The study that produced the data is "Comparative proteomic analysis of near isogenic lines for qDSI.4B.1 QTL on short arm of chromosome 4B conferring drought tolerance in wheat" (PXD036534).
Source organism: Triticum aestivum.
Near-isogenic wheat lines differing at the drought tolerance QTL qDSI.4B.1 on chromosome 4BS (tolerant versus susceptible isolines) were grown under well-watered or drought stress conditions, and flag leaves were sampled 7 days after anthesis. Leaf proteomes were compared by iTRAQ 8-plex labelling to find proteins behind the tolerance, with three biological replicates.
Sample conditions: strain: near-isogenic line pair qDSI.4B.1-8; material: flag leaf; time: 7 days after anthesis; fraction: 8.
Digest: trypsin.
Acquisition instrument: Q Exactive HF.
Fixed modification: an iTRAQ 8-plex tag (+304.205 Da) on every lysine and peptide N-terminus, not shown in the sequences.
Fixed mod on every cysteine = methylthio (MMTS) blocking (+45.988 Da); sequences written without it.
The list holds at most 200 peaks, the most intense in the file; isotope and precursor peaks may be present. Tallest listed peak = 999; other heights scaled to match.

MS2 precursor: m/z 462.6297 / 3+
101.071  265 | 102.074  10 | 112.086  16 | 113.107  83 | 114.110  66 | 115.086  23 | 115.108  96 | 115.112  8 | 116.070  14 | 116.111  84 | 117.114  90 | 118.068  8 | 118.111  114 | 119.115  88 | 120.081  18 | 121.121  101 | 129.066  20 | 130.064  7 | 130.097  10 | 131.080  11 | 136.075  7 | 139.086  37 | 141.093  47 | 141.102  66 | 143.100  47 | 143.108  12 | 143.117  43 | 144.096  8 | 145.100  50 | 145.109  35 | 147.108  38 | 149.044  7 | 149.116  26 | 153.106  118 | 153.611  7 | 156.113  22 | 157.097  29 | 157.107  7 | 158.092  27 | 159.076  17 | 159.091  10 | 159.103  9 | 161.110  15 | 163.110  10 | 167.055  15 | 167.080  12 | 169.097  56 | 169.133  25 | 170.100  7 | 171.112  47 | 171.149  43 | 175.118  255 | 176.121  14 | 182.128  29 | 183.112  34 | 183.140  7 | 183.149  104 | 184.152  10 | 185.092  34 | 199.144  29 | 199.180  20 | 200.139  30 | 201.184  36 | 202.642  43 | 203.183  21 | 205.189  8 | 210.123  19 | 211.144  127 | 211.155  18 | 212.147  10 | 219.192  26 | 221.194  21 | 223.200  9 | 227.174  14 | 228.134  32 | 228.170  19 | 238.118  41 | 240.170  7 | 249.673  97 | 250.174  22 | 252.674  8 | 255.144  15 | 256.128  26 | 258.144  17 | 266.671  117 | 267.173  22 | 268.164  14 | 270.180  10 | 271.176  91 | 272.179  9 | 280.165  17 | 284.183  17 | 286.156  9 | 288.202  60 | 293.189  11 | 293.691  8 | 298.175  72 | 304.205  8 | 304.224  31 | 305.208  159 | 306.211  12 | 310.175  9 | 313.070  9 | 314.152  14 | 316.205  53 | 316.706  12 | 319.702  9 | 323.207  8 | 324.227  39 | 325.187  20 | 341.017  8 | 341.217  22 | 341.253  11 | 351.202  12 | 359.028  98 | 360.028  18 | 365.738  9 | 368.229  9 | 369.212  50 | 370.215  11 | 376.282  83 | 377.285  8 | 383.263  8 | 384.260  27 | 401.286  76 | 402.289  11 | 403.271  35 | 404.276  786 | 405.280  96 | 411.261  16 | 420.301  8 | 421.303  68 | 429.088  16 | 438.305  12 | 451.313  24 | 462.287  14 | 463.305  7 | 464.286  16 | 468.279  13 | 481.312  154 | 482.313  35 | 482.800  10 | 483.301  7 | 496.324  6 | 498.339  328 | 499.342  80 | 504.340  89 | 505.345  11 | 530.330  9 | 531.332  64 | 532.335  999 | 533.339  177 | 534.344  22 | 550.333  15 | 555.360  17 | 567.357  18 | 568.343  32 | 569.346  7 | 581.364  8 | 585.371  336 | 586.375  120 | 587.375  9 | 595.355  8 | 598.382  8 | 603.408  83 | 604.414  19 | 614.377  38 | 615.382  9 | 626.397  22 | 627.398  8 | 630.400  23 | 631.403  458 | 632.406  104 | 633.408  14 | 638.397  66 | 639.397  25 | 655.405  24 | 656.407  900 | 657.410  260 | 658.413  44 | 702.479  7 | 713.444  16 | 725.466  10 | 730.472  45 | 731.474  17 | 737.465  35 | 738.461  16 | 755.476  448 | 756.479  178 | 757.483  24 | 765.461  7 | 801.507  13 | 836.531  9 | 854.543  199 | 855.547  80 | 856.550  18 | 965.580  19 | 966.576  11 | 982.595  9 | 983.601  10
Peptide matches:
#1 VQVVASPLIR: 99%
Mods: only the fixed ones
Explained intensity: 81%
Bond coverage: 9 of 9
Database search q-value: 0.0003
Measured neutral mass: 1384.867 Da
Marked peaks:
101.071 → imm(Q)
102.074 → imm(Q) isotope
112.086 → imm(R-NH3)
113.107 → reporter ion
114.110 → reporter ion
115.108 → reporter ion
115.112 → reporter ion
116.111 → reporter ion
117.114 → reporter ion
118.111 → reporter ion
119.115 → reporter ion
121.121 → reporter ion
131.080 → internal-AS-CO
143.117 → internal-VA-CO
157.097 → internal-SP-CO
157.107 → y1-H2O
158.092 → y1-NH3
159.076 → internal-AS
167.080 → internal-SP-H2O
171.112 → internal-VA
171.149 → internal-VV-CO
175.118 → y1
176.121 → y1 isotope
183.149 → internal-PL-CO
184.152 → internal-PL-CO isotope
185.092 → internal-SP
199.144 → internal-VV
199.180 → internal-LI-CO
200.139 → internal-QV-CO
211.144 → internal-PL
212.147 → internal-PL isotope
227.174 → internal-LI
228.134 → internal-QV
238.118 → internal-ASP-H2O
249.673 → y4++
250.174 → y4++ isotope
256.128 → internal-ASP
258.144 → internal-VAS
270.180 → internal-VVA
271.176 → y2-NH3
272.179 → y2-NH3 isotope
280.165 → internal-SPL-H2O
284.183 → y5-H2O++
288.202 → y2
293.189 → y5++
293.691 → y5++ isotope
298.175 → internal-SPL
319.702 → y6-H2O++
324.227 → internal-PLI
369.212 → internal-ASPL
370.215 → internal-ASPL isotope
376.282 → a1
377.285 → a1 isotope
384.260 → y3-NH3
401.286 → y3
402.289 → y3 isotope
404.276 → b1
405.280 → b1 isotope
411.261 → internal-SPLI
481.312 → y4-NH3
482.313 → y4-NH3 isotope
482.800 → y9-H2O++
483.301 → y9-H2O++ isotope
498.339 → y4
499.342 → y4 isotope
504.340 → a2
505.345 → a2 isotope
532.335 → b2
533.339 → b2 isotope
534.344 → b2 2nd isotope
567.357 → y5-H2O
568.343 → y5-NH3
569.346 → y5-NH3 isotope
585.371 → y5
586.375 → y5 isotope
587.375 → y5 2nd isotope
603.408 → a3
604.414 → a3 isotope
614.377 → b3-NH3
615.382 → b3-NH3 isotope
631.403 → b3
632.406 → b3 isotope
633.408 → b3 2nd isotope
638.397 → y6-H2O
639.397 → y6-H2O isotope
656.407 → y6
657.410 → y6 isotope
658.413 → y6 2nd isotope
702.479 → a4
713.444 → b4-NH3
730.472 → b4
731.474 → b4 isotope
737.465 → y7-H2O
738.461 → y7-H2O isotope
755.476 → y7
756.479 → y7 isotope
757.483 → y7 2nd isotope
801.507 → b5
836.531 → y8-H2O
854.543 → y8
855.547 → y8 isotope
856.550 → y8 2nd isotope
965.580 → y9-NH3
966.576 → y9-NH3 isotope
982.595 → y9
983.601 → y9 isotope